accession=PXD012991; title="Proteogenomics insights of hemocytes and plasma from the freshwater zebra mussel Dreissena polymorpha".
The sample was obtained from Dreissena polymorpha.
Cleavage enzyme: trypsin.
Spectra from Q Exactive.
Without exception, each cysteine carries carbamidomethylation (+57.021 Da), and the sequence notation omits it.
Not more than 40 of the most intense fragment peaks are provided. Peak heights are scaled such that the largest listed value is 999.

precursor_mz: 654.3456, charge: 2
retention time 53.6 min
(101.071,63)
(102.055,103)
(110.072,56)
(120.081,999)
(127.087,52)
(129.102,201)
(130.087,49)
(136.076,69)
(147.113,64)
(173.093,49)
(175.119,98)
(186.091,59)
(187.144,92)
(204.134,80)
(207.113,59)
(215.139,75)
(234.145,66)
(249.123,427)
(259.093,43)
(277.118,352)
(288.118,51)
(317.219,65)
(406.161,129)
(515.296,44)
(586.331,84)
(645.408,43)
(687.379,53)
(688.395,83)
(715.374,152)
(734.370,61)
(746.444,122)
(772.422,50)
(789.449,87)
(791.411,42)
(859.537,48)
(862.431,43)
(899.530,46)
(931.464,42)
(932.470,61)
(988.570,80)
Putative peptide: FEELTAEK(carb)LGK (90%)
Chemical formula: C58H94N14O20 | Precursor error: -0.2 ppm | Intensity explained: 66% | Backbone bonds with an ion: 7 of 10 | Protein: T-complex protein 1 subunit epsilon (DPMN_078867, A0A9D3YRZ6)
Peak annotations:
* 147.11 = y(1)
* 204.13 = y(2)
* 317.22 = y(3)
* 688.40 = y(6)
* 789.45 = y(7)
* 277.12 = b(2)
* 406.16 = b(3)
* 129.10 = y(1)-H2O
* 130.09 = y(1)-NH3
* 772.42 = y(7)-NH3
* 249.12 = a(2)
* 173.09 = internal-TA
* 187.14 = internal-LT-CO
* 215.14 = internal-LT
* 259.09 = internal-EE
* 102.06 = immonium E
* 120.08 = immonium F